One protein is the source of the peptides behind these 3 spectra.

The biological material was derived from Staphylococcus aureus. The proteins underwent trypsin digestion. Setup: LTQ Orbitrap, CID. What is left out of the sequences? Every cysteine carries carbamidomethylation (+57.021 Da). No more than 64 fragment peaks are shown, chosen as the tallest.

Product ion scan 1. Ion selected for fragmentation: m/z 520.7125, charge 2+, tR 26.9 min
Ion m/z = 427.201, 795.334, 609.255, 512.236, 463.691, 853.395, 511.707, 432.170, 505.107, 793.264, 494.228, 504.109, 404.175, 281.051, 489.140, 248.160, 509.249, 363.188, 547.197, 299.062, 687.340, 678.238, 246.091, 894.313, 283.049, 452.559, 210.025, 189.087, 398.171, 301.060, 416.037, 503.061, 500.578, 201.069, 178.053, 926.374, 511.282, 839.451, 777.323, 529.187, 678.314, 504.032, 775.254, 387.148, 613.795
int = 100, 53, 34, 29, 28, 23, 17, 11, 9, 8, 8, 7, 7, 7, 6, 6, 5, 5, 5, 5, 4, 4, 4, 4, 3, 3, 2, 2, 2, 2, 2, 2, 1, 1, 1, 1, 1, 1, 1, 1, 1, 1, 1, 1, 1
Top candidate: GGMWDMDTK [near certain, 99%]
Fragment matches: y2 248.16 | y3 363.19 | y4 494.23 | y5 609.26 | y6 795.33 | y6^2 398.17 | y7 926.37 | y7^2 463.69 | b3 246.09 | b4 432.17 | b5 547.20 | b6 678.24 | b7 793.26 | b8 894.31 | y6-H2O 777.32 | b5-H2O 529.19 | b7-H2O 775.25 | a4 404.18 | precursor-H2O^2 511.71

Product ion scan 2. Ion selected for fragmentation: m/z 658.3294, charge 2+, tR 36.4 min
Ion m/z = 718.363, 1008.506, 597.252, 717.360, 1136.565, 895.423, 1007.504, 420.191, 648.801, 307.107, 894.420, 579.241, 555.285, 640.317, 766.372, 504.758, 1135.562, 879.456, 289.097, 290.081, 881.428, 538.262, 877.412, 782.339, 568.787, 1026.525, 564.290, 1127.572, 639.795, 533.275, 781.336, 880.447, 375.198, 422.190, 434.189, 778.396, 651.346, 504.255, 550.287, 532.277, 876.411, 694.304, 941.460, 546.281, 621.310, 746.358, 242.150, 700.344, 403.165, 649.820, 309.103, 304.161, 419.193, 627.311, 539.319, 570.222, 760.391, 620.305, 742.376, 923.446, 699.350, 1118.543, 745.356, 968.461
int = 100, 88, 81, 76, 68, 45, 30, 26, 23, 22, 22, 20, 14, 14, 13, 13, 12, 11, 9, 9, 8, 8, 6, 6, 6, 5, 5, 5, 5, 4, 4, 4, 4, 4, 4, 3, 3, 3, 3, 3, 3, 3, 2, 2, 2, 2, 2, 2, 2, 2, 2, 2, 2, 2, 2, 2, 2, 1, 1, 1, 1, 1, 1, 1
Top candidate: TSTFLDIYAER [near certain, 99%]
Fragment matches: y2 304.16 | y3 375.20 | y4 538.26 | y5 651.35 | y6 766.37 | y7 879.46 | y8 1026.53 | y9 1127.57 | y9^2 564.29 | b5 550.29 | b7 778.40 | b8 941.46 | y8-H2O 1008.51 | y8-H2O^2 504.76 | y9-H2O^2 555.29 | b4-H2O 419.19 | b5-H2O 532.28 | b7-H2O 760.39 | b8-H2O 923.45 | precursor-NH3^2 649.82

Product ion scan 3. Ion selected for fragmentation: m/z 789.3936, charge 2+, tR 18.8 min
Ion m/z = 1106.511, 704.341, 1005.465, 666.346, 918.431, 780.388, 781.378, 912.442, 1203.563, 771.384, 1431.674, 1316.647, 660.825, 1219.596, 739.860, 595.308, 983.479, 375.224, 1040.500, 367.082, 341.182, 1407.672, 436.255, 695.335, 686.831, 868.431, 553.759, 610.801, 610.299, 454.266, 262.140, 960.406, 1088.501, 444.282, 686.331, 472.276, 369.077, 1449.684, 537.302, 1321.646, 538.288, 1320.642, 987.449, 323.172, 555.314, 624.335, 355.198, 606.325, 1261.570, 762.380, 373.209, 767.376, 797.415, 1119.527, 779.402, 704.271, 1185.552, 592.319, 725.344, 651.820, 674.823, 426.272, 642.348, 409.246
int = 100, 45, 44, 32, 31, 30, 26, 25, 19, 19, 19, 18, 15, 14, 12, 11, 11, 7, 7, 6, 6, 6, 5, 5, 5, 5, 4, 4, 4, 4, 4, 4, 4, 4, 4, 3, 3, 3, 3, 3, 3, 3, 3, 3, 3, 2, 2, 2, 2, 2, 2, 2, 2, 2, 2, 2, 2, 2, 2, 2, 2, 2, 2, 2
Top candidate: VASTITSHDAGYLDK [near certain, 99%]
Fragment matches: y2 262.14 | y3 375.22 | y4 538.29 | y5 595.31 | y6 666.35 | y7 781.38 | y8 918.43 | y9 1005.47 | y10 1106.51 | y10^2 553.76 | y11 1219.60 | y11^2 610.30 | y12 1320.64 | y12^2 660.83 | y13 1407.67 | y13^2 704.34 | y14^2 739.86 | b5 472.28 | b8 797.42 | b9 912.44 | b10 983.48 | b11 1040.50 | b12 1203.56 | b13 1316.65 | b14 1431.67 | y9-H2O 987.45 | y10-H2O 1088.50 | y12-H2O^2 651.82 | y13-H2O^2 695.34 | b4-H2O 341.18 | b5-H2O 454.27 | b6-H2O 555.31 | b7-H2O 642.35 | b8-H2O 779.40 | b12-H2O 1185.55 | a5 444.28 | precursor-H2O^2 780.39 | int. ASTI 373.21 | y11^2 13C 610.80 | y12 13C 1321.65

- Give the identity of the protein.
  Formate acetyltransferase (pflB, Q99WZ7).

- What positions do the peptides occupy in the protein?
  GGMWDMDTK (69-77), VASTITSHDAGYLDK (78-92), TSTFLDIYAER (275-285).

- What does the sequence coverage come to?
  Covered residues: 35/749 (5%).